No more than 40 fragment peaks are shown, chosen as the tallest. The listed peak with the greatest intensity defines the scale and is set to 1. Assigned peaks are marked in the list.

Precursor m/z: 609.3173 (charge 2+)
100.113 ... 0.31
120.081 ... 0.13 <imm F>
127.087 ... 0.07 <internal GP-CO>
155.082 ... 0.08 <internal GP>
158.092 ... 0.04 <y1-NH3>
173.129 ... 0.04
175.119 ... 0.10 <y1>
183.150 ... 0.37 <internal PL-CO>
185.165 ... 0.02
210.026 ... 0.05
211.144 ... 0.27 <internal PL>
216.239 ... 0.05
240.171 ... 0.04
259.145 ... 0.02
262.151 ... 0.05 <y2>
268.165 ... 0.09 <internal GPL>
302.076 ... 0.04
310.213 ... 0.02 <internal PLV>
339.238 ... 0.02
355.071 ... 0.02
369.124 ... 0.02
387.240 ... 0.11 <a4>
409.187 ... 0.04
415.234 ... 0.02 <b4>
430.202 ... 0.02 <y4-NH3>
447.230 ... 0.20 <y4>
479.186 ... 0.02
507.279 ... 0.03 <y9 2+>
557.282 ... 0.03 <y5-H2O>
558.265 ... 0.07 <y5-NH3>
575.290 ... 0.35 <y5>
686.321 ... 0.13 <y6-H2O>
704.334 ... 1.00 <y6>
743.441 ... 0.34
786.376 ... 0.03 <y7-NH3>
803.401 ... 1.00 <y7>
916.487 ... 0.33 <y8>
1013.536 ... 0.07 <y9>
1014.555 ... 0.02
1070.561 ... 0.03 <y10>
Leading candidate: FGPLVEQGQSR (99%)
Mods: none
Elemental formula: C53H84N16O17
Precursor mass error: +0.0 ppm
Explained intensity: 81%
Cleavages seen: 9 of 10
Order not shown by the fragments: G8-Q9

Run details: The protease used was trypsin. The instrument in this experiment was Q Exactive HF.